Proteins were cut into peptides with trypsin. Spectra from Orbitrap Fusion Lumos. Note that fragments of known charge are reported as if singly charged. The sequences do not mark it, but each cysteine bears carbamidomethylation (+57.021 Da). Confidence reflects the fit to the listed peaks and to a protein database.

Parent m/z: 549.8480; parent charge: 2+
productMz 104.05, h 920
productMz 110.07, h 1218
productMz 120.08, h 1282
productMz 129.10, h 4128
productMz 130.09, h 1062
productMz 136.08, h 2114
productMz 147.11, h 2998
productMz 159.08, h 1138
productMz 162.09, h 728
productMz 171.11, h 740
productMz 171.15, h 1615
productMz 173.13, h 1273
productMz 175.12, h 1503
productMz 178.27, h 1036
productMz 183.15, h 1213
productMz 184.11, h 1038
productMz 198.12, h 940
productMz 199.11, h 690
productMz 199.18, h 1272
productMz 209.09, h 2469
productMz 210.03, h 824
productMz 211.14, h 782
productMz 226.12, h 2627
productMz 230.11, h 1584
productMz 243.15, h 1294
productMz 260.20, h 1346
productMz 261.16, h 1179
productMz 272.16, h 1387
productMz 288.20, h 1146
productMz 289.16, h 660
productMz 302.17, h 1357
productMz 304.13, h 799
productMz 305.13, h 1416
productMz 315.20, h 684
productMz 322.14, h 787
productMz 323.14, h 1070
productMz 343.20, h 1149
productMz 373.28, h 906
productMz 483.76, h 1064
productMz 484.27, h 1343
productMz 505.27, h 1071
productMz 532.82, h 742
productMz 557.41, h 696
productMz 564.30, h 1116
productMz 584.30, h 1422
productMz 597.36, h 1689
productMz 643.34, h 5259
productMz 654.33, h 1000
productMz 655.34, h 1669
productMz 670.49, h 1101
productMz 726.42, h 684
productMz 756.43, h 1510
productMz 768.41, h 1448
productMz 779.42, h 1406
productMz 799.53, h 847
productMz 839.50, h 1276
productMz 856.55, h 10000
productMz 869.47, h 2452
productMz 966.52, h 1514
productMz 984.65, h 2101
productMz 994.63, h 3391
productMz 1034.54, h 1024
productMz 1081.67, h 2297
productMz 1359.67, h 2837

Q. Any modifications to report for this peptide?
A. No reportable modification.

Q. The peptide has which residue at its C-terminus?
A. Lysine, symbol K.

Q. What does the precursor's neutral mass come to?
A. The expression (m/z − 1.00728) × 2 evaluates to 1097.681 Da.

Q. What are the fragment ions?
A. 147.11 -> y1 +K | 260.20 -> y2 +L | 373.28 -> y3 +L | 557.41 -> y5 +LA | 670.49 -> y6 +I | 799.53 -> y7 +E | 856.55 -> y8 +G | 984.65 -> y9 +K | 243.15 -> b2 +NK | 726.42 -> b7 | 839.50 -> b8 +L | 129.10 -> y1-18 | 130.09 -> y1-17 | 226.12 -> b2-17

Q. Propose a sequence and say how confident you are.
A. NKGEILALLK
Match probability: 99%
Alternatives: none close

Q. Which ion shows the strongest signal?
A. m/z 856.55 corresponds to y8, i.e. the last 8 residues (GEILALLK), charge 1+.

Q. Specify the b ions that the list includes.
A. b2, b7 and b8.

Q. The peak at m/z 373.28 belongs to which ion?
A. The m/z 373.28 peak is y3, meaning the last 3 residues (LLK), charge 1+.